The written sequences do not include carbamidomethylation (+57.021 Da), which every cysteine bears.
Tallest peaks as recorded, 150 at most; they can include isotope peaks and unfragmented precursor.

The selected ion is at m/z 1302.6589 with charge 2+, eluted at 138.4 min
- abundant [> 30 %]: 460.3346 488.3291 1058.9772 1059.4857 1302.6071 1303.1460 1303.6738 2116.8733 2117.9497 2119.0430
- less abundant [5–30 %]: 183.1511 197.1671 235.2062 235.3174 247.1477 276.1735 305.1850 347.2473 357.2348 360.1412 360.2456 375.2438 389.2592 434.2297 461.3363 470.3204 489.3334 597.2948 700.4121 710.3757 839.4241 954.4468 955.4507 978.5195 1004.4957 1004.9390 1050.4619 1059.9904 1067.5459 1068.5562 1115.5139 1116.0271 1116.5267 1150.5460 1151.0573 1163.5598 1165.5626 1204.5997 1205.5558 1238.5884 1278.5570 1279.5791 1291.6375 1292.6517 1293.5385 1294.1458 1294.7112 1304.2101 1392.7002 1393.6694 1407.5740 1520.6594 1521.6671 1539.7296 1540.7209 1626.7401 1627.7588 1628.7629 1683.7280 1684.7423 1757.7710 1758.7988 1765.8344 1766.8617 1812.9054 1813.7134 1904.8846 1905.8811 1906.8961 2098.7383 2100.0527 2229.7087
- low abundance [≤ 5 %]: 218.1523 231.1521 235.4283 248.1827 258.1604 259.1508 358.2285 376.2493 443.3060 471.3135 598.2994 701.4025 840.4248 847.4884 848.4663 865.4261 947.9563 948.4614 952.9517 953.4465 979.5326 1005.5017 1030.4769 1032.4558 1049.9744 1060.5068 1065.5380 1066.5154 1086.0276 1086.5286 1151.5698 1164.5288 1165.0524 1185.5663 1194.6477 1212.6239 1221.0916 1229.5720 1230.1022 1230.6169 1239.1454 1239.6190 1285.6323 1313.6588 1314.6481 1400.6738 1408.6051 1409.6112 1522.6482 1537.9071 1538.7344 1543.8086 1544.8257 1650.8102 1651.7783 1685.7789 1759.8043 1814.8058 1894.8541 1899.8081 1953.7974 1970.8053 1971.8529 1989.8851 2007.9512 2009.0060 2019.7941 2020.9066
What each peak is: 218.1523 y2, 305.1850 y3, 434.2297 y4, 597.2948 y5, 710.3757 y6, 839.4241 y7, 954.4468 y8, 1067.5459 y9, 1204.5997 y10, 1291.6375 y11, 1539.7296 y13, 1626.7401 y14, 1757.7710 y15, 1904.8846 y16, 952.9517 y16++, 1058.9772 y18++, 1115.5139 y19++, 1165.0524 y20++, 1238.5884 y21++, 276.1735 b2, 375.2438 b3, 488.3291 b4, 700.4121 b6, 847.4884 b7, 978.5195 b8, 1065.5380 b9, 1212.6239 b10, 1313.6588 b11, 1400.6738 b12, 1650.8102 b14, 1765.8344 b15, 947.9563 b16++, 2007.9512 b17, 1004.4957 b17++, 1086.0276 b18++, 1150.5460 b19++, 1229.5720 b21++, 1049.9744 y18-H2O++, 1050.4619 y18-NH3++, 1230.1022 y21-NH3++, 258.1604 b2-H2O, 357.2348 b3-H2O, 470.3204 b4-H2O, 1185.5663 b20-NH3++, 1221.0916 b21-NH3++, 347.2473 a3, 1294.1458 precursor-NH3++, 247.1477 internal FV, 376.2493 b3 iso1, 489.3334 b4 iso1, 598.2994 y5 iso1, 840.4248 y7 iso1, 948.4614 b16++ iso1, 953.4465 y16++ iso1, 955.4507 y8 iso1, 1059.4857 y18++ iso1, 1059.9904 y18++ iso2, 1068.5562 y9 iso1, 1086.5286 b18++ iso1, 1151.0573 b19++ iso1, 1165.5626 y20++ iso1, 1292.6517 y11 iso1, 1540.7209 y13 iso1, 1905.8811 y16 iso1, 1906.8961 y16 iso2
Likeliest peptide: KFVIPDFMSFTSHIDELYESAK
Est. probability: 99%
Other contenders: none close
Modified residues: none | Elemental formula: C121H178N26O36S | Theoretical neutral mass: 2603.2618 Da | Precursor mass error: +15.9 ppm | Bonds covered: 20 of 21 | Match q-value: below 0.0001 | Protein match: Glutaminase kidney isoform, mitochondrial (GLS, O94925) | Taxon: Homo sapiens | Observed mass: 2603.303 Da | Order taken from the database: P5-D6

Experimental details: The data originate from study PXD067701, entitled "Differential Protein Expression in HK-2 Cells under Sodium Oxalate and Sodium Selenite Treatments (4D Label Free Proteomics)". Biological source: Homo sapiens. Recorded for this sample: strain: HK-2; material: cells. The proteins had been digested by trypsin. Spectra were acquired by HCD fragmentation; the instrument was Q Exactive.